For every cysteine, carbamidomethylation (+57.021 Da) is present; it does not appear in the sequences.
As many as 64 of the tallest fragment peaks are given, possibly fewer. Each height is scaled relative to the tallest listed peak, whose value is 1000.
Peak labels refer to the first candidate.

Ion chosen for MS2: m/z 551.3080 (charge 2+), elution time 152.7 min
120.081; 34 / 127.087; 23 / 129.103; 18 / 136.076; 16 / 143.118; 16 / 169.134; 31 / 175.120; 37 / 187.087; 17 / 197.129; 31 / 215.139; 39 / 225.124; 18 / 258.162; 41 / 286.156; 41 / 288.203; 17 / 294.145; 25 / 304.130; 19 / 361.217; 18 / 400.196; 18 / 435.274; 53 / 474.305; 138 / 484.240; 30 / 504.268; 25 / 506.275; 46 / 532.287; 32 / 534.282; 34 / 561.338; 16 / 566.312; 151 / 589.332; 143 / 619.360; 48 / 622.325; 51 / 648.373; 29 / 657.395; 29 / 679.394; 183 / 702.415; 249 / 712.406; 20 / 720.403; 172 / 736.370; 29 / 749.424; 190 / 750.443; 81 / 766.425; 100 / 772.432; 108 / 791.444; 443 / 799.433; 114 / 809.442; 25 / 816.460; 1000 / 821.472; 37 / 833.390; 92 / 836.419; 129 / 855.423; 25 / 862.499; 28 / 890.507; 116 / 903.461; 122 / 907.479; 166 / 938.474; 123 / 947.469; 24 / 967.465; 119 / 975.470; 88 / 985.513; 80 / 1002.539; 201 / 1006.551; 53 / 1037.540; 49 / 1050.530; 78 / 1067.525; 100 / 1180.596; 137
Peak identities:
175.12,y1 +R
361.22,y3 +SV
474.31,y4 +L
589.33,y5 +D
702.42,y6 +L
816.46,y7 +N
1002.54,y8 +W
286.16,b2 +VW
400.20,b3 +N
799.43,y7-NH3
985.51,y8-NH3
258.16,a2
Assignment: VWNLDLSVR [near certain, 99%]
Mass error: +3.3 ppm | Explained intensity: 36% | Protein match: Lectin family protein (BN1205_075500, A0A0F7UWS3) | Location: 429-437 | Species: Toxoplasma gondii | Neutral mass: 1100.601 Da | Order taken from the database: S7-V8

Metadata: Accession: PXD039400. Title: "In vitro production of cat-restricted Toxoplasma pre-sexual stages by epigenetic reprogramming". The study's record names Homo sapiens and Toxoplasma gondii RH. Recorded for this sample: strain: RH AP2XII-1 mAID / AP2XI-2 mAID; material: infected human foreskin fibroblast cells; genotype: AP2XII-1 and AP2XI-2 conditional double knockdown (auxin-inducible degron); treatment: indole-3-acetic acid (AP2 depletion); time: 48 h; medium: DMEM with 10% fetal bovine serum. For digestion, trypsin was used. Instrument = Q Exactive HF.